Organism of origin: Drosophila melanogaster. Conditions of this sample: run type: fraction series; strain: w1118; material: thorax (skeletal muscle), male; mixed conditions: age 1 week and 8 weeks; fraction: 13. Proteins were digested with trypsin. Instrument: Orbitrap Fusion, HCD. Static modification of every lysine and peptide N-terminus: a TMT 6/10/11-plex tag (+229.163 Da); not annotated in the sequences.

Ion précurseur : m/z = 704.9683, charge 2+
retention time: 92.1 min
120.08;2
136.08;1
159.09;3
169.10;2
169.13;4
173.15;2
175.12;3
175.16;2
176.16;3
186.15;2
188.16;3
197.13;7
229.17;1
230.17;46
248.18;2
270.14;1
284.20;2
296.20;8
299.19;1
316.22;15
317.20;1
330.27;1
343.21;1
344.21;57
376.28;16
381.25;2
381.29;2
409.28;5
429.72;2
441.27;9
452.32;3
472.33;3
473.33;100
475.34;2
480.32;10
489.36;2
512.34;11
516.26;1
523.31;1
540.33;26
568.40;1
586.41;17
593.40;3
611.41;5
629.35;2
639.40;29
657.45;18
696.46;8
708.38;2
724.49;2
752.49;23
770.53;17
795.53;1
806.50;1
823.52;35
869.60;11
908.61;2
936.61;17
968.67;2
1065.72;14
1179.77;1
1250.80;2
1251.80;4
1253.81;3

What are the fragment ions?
{"y1": 376.28, "y2": 473.33, "y3": 586.41, "y4": 657.45, "y5": 770.53, "y6": 869.60, "y7": 968.67, "y8": 1065.72, "b1": 344.21, "b2": 441.27, "b3": 540.33, "b4": 639.40, "b5": 752.49, "b6": 823.52, "b7": 936.61, "y3-H2O": 568.40, "b3-NH3": 523.31, "b6-NH3": 806.50, "a1": 316.22, "a3": 512.34, "a4": 611.41, "a5": 724.49, "a6": 795.53, "a7": 908.61, "prec-NH3++": 696.46, "int. PV-CO": 169.13, "int. PV": 197.13, "int. VLA": 284.20, "int. PVV": 296.20, "int. PVVL": 409.28, "int. PVVLA": 480.32, "int. PVVLAL": 593.40, "cleaved tag": 230.17}

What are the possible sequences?
NPVVLALPK, 99%

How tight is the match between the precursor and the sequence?
Since the calculated m/z is 704.9682, the error works out to +0.1 ppm.

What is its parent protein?
Delta-aminolevulinic acid dehydratase (Pbgs, Q9VTV9), residues 97 to 105.

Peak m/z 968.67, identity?
m/z 968.67 is labelled y7, which refers to the last 7 residues (VVLALPK), charge 1+.

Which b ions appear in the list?
b1, b2, b3, b4, b5, b6 and b7.